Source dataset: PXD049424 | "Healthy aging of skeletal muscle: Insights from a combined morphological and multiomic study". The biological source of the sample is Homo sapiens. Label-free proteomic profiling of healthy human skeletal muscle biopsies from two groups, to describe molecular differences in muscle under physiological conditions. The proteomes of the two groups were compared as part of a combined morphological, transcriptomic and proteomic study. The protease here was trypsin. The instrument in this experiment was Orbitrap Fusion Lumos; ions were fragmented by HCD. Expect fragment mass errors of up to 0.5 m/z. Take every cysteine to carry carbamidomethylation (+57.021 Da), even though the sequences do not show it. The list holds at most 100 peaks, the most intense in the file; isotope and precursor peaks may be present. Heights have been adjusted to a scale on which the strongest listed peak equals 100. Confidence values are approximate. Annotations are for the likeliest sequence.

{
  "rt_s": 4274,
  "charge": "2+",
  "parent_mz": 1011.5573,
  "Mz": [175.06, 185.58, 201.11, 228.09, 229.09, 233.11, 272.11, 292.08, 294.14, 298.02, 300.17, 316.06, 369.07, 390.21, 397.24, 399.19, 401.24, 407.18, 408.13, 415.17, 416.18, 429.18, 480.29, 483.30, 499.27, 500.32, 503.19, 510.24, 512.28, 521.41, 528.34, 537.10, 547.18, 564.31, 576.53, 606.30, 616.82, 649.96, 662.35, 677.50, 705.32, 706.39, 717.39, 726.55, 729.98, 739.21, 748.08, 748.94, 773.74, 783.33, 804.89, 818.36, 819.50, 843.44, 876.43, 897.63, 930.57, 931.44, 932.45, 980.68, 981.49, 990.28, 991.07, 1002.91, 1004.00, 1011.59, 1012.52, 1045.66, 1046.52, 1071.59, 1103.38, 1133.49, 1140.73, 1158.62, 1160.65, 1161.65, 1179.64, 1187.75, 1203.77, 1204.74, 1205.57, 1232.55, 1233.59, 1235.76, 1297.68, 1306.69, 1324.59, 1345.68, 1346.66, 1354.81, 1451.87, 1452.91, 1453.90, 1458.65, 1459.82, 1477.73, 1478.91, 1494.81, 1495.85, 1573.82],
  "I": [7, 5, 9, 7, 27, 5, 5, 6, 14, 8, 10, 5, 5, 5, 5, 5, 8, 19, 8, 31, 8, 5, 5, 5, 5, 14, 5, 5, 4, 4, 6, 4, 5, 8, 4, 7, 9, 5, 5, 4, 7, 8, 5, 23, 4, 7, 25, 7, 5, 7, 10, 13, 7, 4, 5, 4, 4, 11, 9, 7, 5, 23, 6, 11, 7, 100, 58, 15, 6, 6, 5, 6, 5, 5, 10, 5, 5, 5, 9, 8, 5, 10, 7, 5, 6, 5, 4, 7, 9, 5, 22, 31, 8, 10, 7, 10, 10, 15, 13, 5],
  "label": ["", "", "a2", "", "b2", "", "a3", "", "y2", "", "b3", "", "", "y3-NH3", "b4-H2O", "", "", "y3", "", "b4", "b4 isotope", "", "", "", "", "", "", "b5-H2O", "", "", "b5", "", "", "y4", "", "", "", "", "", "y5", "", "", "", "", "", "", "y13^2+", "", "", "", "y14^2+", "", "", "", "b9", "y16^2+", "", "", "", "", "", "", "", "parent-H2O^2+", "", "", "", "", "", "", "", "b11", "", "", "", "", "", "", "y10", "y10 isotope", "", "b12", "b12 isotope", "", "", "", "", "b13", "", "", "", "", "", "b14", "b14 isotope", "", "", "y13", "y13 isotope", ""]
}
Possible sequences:
1) VEADIPGHGQEVLIR(cit)LFK - 90%
Modified residues: citrullination on R15 | Theoretical neutral mass: 2021.0946 Da | Precursor mass error: +2.7 ppm | Intensity explained: 31% | Backbone bonds with an ion: 12 of 17 | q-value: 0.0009 | Source protein: Myoglobin (MB, P02144) | Location: 18-35 | Order not shown by the fragments: V1-E2, P6-H8, Q10-E11, F17-K18